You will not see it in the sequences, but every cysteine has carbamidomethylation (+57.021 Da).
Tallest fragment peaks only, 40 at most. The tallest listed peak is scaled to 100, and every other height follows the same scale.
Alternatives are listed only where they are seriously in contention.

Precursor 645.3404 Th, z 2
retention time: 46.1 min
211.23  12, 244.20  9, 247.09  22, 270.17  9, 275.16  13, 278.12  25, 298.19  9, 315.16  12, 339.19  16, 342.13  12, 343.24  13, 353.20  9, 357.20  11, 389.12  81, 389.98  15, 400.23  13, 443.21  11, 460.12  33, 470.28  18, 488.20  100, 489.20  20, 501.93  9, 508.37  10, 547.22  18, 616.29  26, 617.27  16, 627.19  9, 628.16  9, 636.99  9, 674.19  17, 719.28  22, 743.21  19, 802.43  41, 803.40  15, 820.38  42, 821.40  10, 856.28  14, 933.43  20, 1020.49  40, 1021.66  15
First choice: (-17.03)-QYNVWKPLMK, 99%
Molecular formula: C62H92N14O14S
Mass error: +1.9 ppm
Intensity explained: 50%
Bonds covered: 5 of 9
Observed mass: 1288.666 Da
Peak identities:
b4 or y4 488.20
b3 389.12
y6 802.43
a4 460.12
y5 616.29
y2 278.12
a2 247.09
y4-H2O or b4-H2O 470.28
b5 674.19
y6 13C 803.40
b3 13C 389.98
b2 275.16
y8 2+ 508.37

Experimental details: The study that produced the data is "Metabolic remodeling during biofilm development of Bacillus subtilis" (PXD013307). The sample originates from Bacillus subtilis subsp. subtilis NCIB 3610 = ATCC 6051 = DSM 10. Proteins were proteolysed with trypsin. The fragments were produced by HCD. Fragment tolerance: 0.5 m/z.